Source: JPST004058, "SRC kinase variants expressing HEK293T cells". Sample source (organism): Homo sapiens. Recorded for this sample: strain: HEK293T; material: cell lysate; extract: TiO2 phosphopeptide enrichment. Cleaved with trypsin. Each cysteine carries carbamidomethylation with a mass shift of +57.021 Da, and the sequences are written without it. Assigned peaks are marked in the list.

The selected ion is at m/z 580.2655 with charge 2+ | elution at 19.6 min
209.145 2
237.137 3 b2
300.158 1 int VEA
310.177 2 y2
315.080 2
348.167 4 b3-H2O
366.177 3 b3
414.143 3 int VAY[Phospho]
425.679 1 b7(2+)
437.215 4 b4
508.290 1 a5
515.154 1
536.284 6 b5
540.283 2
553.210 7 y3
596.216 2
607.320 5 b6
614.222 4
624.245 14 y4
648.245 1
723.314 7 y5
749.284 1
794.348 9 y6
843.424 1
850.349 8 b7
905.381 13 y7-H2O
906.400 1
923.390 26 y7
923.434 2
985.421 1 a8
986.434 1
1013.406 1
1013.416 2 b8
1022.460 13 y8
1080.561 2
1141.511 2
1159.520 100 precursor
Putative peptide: HVEAVAY[Phospho]YK
Match confidence: 0.99
Other possibilities: none
Precursor error: +4.6 ppm
Matched intensity: 90%
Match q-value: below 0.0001
Organism: Homo sapiens
Precursor neutral mass: 1158.516 Da